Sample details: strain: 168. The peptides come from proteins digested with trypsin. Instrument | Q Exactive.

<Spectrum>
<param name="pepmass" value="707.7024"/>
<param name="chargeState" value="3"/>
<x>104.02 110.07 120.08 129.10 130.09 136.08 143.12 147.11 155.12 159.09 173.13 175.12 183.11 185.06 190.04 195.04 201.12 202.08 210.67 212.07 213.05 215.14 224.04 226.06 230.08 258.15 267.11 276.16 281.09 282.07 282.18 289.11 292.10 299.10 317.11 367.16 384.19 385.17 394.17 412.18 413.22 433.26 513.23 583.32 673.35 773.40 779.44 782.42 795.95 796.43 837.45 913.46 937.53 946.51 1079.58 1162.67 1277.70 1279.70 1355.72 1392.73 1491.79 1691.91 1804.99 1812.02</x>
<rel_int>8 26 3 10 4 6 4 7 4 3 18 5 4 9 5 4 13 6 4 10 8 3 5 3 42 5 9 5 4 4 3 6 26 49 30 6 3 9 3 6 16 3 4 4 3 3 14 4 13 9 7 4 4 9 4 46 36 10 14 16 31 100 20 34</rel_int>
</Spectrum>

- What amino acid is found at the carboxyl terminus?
  K, that is, lysine.

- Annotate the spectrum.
  147.11 y1 | 276.16 y2 | 413.22 y3 | 583.32 y5 | 779.44 y7 | 1162.67 y11 | 1277.70 y12 | 1392.73 y13 | 1491.79 y14 | 1691.91 y16 | 1804.99 y17 | 230.08 b2 | 317.11 b3 | 129.10 y1-H2O | 130.09 y1-NH3 | 258.15 y2-H2O | 837.45 y16-H2O^2 | 212.07 b2-H2O | 213.05 b2-NH3 | 299.10 b3-H2O | 412.18 b4-H2O | 513.23 b5-H2O | 202.08 a2 | 289.11 a3 | 173.13 int(SI-CO) | 183.11 int(SI-H2O) | 201.12 int(SI) | 215.14 int(IT) | 267.11 int(HE) | 110.07 H immonium

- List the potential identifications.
  DNSITVVDN(+0.98)GRGIPVGIHEK
Assignment confidence: firm

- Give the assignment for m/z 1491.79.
  Ion: y14. m/z: 1491.79. Corresponds to the last 14 residues (VDNGRGIPVGIHEK), charge 1+.

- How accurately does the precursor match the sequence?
  Calc. m/z 707.7027, error -0.4 ppm.

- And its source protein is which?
  DNA gyrase subunit B (gyrB, P05652), residues 68 to 87.